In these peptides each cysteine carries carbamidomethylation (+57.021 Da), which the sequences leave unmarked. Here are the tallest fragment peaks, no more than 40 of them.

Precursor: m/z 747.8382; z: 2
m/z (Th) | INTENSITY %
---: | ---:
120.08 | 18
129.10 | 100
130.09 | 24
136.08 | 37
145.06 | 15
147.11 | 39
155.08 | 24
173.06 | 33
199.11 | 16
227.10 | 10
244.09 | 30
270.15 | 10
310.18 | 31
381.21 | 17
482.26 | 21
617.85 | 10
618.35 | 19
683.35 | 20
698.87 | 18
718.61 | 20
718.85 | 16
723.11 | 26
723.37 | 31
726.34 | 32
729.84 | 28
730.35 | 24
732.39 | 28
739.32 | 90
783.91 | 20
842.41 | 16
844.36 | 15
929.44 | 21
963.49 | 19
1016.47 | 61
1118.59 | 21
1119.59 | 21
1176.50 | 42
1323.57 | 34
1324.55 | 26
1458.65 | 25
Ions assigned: y1 +K = 147.11, y2 +Y = 310.18, y3 +A = 381.21, y4 +T = 482.26, y7 +SCI = 842.41, y8 +S = 929.44, y9 +S = 1016.47, y10 +C = 1176.50, y11 +F = 1323.57, y1-H2O = 129.10, y1-NH3 = 130.09, precursor-NH3++ = 739.32, Imm-F = 120.08, Imm-Y = 136.08
Likeliest peptide: (+43.01)-KFCSSSCITAYK (0.99)
Mods: carbamylation on the N-terminus
Precursor mass error: -1.6 ppm
Matched intensity: 50%
Bond coverage: 9 of 11
From protein: Zinc finger MYM-type protein 4 (ZMYM4, Q5VZL5)
Residues: 511-522
Taxon: Homo sapiens
Observed mass: 1493.662 Da
Residues whose order the peaks leave open: S6-I8

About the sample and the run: Organism of origin: Homo sapiens. Sample conditions: strain: U2OS; treatment: untreated; time: 0 h; extract: His10-SUMO-2 conjugate purification (denaturing). Proteins were cut into peptides with trypsin. Fragmentation = HCD.